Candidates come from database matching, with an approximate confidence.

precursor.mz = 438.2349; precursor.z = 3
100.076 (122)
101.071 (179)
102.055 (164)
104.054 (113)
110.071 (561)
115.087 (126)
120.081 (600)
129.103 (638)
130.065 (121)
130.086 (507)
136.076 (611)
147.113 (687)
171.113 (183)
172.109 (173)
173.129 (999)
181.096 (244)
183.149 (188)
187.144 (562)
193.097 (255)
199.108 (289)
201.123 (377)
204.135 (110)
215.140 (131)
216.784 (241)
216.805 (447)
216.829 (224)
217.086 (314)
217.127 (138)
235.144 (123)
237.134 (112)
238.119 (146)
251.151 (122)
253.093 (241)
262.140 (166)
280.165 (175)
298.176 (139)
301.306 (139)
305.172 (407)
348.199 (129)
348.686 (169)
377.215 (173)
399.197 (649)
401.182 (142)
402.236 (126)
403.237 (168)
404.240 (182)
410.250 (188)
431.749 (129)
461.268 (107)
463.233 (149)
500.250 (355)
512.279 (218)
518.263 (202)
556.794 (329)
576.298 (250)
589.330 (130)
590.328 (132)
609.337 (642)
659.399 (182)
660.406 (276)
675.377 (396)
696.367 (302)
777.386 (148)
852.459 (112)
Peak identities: 147.113 (y1); 262.140 (y2); 399.197 (y3); 512.279 (y4); 609.337 (y5); 305.172 (y5^2); 696.367 (y6); 348.686 (y6^2); 852.459 (y8); 199.108 (b2); 298.176 (b3); 518.263 (b5); 129.103 (y1-H2O); 130.086 (y1-NH3); 181.096 (b2-H2O); 280.165 (b3-H2O); 500.250 (b5-H2O); 171.113 (a2); 463.233 (PIHD internal); 110.071 (imm(H)); 136.076 (imm(Y))
First choice: PTVYGVSPIHDK
Chance of being right: 0.99
Mods: none
Chemical formula: C60H93N15O18
Monoisotopic mass: 1311.6823 Da
Mass error: +0.4 ppm
Bonds covered: 10 of 11
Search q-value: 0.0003
From protein: Tyrosine-protein kinase ABL2 (Abl2, Q4JIM5)
Position in protein: 269-280
Protein's organism: Mus musculus
Measured neutral mass: 1311.683 Da

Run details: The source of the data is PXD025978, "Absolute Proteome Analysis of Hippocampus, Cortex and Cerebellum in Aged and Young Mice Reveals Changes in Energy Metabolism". Species sampled: Mus musculus. The sample: strain: C57BL/10J; extract: SDS lysate, MED FASP LysC and trypsin digest. Digestion of the proteins employed trypsin. Instrument: Q Exactive HF (fragmentation by HCD).